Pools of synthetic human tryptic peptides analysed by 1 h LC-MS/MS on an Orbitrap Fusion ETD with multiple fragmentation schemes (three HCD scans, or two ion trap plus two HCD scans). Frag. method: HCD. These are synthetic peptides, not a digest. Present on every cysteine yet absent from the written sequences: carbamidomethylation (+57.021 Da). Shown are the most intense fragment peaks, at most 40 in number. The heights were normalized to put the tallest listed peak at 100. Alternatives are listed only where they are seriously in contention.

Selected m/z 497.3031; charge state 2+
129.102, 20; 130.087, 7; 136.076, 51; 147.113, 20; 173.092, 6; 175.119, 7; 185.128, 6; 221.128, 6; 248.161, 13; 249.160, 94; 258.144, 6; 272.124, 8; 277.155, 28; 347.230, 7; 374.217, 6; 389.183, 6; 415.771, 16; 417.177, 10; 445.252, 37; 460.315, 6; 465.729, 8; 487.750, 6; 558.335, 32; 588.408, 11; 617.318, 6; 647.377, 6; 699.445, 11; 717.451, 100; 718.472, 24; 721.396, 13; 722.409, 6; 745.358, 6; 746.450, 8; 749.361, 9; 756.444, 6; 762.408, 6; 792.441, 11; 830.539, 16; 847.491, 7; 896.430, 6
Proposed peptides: {"YIEKIVTK": "near certain, 99%"}
Modified residues: none
What each peak is: {"129.102": "y1-H2O", "130.087": "y1-NH3", "136.076": "imm. Y", "147.113": "y1", "248.161": "y2", "249.160": "a2", "258.144": "internal-EK", "277.155": "b2", "347.230": "y3", "415.771": "y7²⁺", "460.315": "y4", "588.408": "y5", "647.377": "b5", "699.445": "y6-H2O", "717.451": "y6", "746.450": "b6", "830.539": "y7", "847.491": "b7"}